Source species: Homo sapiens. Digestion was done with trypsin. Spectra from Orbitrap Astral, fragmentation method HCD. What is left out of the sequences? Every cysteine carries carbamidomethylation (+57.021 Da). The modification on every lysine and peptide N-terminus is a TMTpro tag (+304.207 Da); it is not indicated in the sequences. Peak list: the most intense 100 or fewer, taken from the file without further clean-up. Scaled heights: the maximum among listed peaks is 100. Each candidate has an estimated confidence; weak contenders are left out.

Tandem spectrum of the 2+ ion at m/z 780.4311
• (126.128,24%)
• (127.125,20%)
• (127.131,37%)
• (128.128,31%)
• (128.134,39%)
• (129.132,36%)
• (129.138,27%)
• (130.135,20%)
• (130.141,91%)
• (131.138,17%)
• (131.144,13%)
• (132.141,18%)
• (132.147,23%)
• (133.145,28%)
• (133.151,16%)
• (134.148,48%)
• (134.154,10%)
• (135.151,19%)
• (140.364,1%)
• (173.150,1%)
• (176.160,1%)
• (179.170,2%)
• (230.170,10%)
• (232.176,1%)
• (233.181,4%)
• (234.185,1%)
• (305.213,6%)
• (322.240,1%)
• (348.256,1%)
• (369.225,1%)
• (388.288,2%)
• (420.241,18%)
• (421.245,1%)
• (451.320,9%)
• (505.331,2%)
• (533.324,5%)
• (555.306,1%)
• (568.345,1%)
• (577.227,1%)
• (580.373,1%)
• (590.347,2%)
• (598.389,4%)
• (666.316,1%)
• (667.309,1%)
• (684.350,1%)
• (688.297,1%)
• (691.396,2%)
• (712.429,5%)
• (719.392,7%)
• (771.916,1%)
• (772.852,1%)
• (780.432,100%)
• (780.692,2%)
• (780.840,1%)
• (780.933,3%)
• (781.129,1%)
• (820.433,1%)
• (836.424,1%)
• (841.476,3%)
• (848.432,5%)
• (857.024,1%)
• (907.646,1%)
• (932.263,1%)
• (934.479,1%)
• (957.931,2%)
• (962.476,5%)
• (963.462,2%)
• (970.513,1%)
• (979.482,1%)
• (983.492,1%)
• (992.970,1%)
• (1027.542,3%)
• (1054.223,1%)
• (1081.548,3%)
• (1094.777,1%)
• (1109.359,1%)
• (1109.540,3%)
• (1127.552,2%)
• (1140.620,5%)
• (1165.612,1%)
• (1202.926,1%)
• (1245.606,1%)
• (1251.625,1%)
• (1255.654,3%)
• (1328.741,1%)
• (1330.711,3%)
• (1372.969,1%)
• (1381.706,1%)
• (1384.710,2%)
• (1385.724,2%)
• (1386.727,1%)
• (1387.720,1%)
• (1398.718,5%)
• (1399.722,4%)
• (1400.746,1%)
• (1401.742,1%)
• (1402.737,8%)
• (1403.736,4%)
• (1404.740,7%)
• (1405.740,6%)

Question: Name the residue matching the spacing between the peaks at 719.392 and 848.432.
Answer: The spacing of 129.040 matches glutamate (E), whose residue mass is 129.043.

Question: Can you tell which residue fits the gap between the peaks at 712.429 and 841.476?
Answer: The two peaks differ by 129.047; this matches glutamate (E), residue mass 129.043.

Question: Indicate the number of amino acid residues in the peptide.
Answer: Residues: 8.

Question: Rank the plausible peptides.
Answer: DLGEENFK
Probability: 99%

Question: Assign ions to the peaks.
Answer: 451.320: y1; 598.389: y2; 712.429: y3; 841.476: y4; 970.513: y5; 1027.542: y6; 1140.620: y7; 420.241: b1; 533.324: b2; 590.347: b3; 719.392: b4; 848.432: b5; 962.476: b6; 1109.540: b7; 505.331: a2; 691.396: a4; 820.433: a5; 934.479: a6; 1081.548: a7; 771.916: precursor-NH3++; 780.432: precursor++; 305.213: whole tag; 126.128: reporter; 127.125: reporter; 127.131: reporter; 128.128: reporter; 128.134: reporter; 129.132: reporter; 129.138: reporter; 130.135: reporter; 130.141: reporter; 131.138: reporter; 131.144: reporter; 132.141: reporter; 132.147: reporter; 133.145: reporter; 133.151: reporter; 134.148: reporter; 134.154: reporter; 135.151: reporter; 421.245: b1 iso1; 780.933: precursor++ iso1

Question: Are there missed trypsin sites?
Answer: No missed cleavages.

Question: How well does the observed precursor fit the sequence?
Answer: Referenced to the computed m/z of 780.4317, the error is -0.8 ppm.